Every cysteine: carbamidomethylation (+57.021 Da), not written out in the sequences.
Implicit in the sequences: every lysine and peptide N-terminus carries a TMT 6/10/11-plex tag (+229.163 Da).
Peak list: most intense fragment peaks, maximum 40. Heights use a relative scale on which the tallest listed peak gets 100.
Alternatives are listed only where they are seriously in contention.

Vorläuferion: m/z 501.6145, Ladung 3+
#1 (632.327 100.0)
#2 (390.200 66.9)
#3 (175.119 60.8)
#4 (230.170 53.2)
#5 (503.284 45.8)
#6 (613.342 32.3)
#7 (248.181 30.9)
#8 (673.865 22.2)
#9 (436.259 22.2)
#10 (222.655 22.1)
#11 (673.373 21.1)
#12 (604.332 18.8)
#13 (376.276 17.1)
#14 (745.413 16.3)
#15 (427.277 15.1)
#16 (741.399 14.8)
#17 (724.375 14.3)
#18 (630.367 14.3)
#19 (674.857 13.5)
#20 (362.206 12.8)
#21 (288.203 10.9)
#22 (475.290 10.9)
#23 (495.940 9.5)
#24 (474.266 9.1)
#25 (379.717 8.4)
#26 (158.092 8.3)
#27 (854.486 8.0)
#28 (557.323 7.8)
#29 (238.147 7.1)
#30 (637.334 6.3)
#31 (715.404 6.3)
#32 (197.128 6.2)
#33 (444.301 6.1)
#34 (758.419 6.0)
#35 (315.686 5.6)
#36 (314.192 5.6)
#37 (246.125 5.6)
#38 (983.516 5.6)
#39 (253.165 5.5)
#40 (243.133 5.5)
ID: CLELQGELRR 0.99
Calculated monoisotopic mass: 1501.8238 Da
Precursor mass error: -1.4 ppm
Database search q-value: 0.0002
Protein: Rho GTPase-activating protein 4 (ARHGAP4, P98171)
Organism: Homo sapiens
Assignments:
- 158.09: y1-17
- 175.12: y1
- 222.66: y3^2
- 230.17: tag ion
- 243.13: internal LE
- 314.19: y2-17
- 315.69: y5^2
- 362.21: a1
- 379.72: y6^2
- 390.20: b1
- 427.28: y3-17
- 436.26: y7^2
- 444.30: y3
- 475.29: a2
- 495.94: p-17^3
- 503.28: b2
- 557.32: y9^2
- 604.33: a3
- 613.34: y5-17
- 630.37: y5
- 632.33: b3
- 741.40: y6-17
- 745.41: b4
- 758.42: y6
- 854.49: y7-17

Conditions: Species: Homo sapiens. Sample details: material: lung tissue; clinical group: never-smoker lung adenocarcinoma without EGFR or ALK alteration; extract: tryptic peptides, high-pH reversed-phase fraction, global proteome; fraction: 13. Protein cleavage by trypsin. Instrument and fragmentation method: Q Exactive, HCD.